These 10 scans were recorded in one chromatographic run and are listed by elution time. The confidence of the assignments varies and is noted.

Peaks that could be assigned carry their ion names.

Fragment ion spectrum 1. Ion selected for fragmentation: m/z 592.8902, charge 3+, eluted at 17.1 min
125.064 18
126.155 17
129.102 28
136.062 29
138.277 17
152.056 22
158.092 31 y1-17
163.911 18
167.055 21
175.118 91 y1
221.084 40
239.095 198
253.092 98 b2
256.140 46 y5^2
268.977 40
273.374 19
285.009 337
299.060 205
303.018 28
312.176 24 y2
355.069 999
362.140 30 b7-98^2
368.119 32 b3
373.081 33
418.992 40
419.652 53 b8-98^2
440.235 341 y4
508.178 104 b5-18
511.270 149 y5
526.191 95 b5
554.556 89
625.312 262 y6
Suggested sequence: HDDGTQS(ph)DSENAGAHR (0.85); or HDDGT(ph)QSDSENAGAHR (0.10); or HDDGTQSDS(ph)ENAGAHR (0.05)
Modifications: phosphorylation on S7
Elemental formula: C64H98N25O33P
Bonds covered: 8 of 15
Protein's organism: Homo sapiens

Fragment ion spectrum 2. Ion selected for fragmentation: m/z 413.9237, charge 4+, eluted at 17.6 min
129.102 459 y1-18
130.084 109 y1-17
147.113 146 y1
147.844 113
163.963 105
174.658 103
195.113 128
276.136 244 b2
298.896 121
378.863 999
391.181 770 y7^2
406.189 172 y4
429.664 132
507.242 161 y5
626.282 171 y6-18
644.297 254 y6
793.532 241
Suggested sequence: KM(ox)S(ph)QDSVHHTSGDK (0.65); or KM(ox)SQDS(ph)VHHTSGDK (0.25)
Protein's organism: Homo sapiens

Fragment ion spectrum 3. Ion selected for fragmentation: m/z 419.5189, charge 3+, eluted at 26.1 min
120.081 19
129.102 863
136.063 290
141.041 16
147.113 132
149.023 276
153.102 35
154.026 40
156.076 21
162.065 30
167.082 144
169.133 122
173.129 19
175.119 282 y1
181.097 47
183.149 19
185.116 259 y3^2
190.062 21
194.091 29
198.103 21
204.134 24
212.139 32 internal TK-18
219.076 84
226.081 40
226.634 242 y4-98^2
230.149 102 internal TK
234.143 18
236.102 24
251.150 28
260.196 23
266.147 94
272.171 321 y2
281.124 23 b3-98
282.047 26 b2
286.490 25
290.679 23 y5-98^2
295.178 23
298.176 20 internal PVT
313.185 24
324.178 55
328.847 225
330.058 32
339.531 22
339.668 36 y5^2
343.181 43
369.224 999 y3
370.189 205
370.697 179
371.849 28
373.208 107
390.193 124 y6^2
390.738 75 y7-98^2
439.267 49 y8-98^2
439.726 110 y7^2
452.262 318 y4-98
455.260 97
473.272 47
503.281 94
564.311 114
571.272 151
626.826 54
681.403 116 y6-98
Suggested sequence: NS(ph)PVTKT(ph)PPR (0.99)
Modifications: phosphorylation on S2 and phosphorylation on T7
Elemental formula: C47H83N15O21P2
Bonds covered: 7 of 9
Protein's organism: Homo sapiens

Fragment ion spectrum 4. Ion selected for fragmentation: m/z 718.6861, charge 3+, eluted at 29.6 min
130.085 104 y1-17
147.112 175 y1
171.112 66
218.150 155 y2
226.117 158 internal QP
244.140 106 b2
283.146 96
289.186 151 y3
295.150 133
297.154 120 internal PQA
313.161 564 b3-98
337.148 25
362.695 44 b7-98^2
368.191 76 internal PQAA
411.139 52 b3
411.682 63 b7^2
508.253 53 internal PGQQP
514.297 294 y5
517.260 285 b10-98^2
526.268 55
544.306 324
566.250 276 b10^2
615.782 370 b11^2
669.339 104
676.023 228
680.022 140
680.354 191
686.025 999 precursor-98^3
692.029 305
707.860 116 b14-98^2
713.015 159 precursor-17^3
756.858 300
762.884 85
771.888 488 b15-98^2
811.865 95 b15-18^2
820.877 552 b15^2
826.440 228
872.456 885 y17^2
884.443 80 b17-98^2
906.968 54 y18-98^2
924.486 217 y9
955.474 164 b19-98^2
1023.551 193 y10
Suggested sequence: RSS(ph)PSARPPDVPGQQPQAAK (0.98)
Modifications: phosphorylation on S3
Elemental formula: C87H145N30O32P
Bonds covered: 9 of 19
Protein's organism: Homo sapiens

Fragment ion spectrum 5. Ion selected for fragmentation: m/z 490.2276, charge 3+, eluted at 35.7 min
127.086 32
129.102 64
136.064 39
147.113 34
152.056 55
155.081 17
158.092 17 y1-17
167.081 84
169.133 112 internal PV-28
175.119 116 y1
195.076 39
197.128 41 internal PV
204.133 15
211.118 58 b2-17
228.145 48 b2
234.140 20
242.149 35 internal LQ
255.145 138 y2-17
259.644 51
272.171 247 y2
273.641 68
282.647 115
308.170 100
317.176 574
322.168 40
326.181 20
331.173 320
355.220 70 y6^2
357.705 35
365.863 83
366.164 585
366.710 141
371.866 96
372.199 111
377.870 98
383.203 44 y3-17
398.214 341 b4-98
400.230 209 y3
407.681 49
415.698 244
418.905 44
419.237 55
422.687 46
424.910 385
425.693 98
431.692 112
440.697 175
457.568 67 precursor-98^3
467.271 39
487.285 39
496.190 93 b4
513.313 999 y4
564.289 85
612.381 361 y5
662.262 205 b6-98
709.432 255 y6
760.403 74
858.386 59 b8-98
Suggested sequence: ARS(ph)TPS(ph)PVLQPR (0.70); or ARST(ph)PS(ph)PVLQPR (0.30)
Protein's organism: Homo sapiens

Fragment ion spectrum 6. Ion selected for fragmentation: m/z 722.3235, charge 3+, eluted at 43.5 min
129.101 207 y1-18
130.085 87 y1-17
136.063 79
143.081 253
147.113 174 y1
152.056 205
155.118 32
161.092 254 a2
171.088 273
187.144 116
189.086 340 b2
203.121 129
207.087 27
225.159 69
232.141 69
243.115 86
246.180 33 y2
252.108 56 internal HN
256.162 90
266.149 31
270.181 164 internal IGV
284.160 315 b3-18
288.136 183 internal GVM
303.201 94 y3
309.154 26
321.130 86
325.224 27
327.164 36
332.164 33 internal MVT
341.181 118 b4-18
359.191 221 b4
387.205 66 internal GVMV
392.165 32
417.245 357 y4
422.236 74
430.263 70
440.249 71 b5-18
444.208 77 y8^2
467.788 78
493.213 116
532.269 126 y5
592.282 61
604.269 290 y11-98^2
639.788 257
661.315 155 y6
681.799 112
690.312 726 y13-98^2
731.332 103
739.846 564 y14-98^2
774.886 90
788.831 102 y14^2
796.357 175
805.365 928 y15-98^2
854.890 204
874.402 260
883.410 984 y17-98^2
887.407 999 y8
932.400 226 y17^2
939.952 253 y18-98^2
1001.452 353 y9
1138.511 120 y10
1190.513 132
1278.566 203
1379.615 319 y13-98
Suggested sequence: STIGVMVTAS(ph)HNPEEDNGVK (0.70); or STIGVMVT(ph)ASHNPEEDNGVK (0.25)
Protein's organism: Homo sapiens

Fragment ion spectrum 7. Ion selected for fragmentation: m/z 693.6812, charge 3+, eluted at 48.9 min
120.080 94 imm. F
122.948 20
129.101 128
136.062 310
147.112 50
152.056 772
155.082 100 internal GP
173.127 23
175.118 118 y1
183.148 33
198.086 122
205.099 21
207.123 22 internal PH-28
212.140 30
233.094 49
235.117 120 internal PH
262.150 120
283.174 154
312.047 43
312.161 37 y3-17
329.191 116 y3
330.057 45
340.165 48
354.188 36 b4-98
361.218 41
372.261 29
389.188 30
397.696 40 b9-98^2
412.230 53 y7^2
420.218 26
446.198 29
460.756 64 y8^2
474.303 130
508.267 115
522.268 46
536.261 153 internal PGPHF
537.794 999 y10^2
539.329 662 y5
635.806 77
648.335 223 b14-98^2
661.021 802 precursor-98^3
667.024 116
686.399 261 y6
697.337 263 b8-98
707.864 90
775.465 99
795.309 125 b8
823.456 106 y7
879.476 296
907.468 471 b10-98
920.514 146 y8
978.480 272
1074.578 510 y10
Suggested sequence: RGAS(ph)QASGPLPGPHFPLPGR (0.75); or RGASQAS(ph)GPLPGPHFPLPGR (0.25)
Protein's organism: Homo sapiens

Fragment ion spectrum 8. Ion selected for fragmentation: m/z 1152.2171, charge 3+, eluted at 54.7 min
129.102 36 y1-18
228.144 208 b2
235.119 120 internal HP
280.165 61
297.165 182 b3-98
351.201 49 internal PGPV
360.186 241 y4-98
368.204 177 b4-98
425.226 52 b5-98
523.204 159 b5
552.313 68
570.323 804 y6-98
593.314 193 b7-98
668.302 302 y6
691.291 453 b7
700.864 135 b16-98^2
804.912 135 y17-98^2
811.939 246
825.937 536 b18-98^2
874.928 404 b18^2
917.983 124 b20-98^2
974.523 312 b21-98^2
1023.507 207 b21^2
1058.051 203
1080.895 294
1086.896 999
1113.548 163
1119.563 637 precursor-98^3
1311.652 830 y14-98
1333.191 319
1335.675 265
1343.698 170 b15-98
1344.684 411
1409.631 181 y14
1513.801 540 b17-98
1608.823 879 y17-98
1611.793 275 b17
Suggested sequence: RAS(ph)AGPAPGPVVTAEGLHPSLPSPTGNSTPLGSS(ph)K (0.50); or RAS(ph)AGPAPGPVVTAEGLHPSLPSPTGNSTPLGS(ph)SK (0.35)
Protein's organism: Homo sapiens

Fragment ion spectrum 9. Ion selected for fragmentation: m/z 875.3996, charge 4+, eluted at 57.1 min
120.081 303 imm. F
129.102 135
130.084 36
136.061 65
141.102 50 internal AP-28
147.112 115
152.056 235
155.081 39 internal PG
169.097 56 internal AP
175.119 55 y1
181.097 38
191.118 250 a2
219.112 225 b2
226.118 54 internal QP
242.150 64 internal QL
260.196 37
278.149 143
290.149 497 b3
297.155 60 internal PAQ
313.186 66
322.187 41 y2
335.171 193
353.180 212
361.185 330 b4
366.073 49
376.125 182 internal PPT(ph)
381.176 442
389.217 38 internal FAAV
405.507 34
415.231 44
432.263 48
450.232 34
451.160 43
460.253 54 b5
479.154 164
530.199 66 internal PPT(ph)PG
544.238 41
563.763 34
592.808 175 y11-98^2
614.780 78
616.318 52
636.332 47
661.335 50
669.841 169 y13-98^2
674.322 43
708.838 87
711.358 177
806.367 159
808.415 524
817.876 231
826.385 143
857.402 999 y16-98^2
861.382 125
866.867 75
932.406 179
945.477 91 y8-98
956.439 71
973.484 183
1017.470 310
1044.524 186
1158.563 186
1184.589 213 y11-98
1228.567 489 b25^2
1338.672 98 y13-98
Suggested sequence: AFAAVPTSHPPEDAPAQPPT(ph)PGPAAS(ph)PEQLSFR (0.45); or AFAAVPTSHPPEDAPAQPPT(ph)PGPAASPEQLS(ph)FR (0.20); or AFAAVPTS(ph)HPPEDAPAQPPTPGPAAS(ph)PEQLSFR (0.10); or AFAAVPTS(ph)HPPEDAPAQPPTPGPAASPEQLS(ph)FR (0.05)

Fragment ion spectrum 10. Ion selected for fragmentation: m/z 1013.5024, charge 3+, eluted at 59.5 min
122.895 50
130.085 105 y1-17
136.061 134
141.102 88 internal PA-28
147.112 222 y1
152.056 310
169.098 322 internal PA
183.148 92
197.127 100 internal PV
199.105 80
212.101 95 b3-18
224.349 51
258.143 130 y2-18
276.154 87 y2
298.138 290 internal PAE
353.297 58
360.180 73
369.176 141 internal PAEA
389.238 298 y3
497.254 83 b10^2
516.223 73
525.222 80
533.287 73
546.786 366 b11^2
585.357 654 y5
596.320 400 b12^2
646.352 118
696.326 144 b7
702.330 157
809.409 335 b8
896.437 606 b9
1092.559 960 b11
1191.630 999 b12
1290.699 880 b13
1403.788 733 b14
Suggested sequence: ASALSEHISPVVVIPAEASS(ph)PDSEPVLEK (0.55); or ASALSEHISPVVVIPAEAS(ph)SPDSEPVLEK (0.25); or ASALSEHISPVVVIPAEASSPDS(ph)EPVLEK (0.10)
Protein's organism: Homo sapiens

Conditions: Species: Homo sapiens. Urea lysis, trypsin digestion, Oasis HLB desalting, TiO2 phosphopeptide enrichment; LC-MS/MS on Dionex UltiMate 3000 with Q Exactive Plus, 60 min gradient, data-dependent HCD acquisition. Sample conditions: material: cancer cell line. For digestion, trypsin was used. Mass spectrometer: Q Exactive Plus.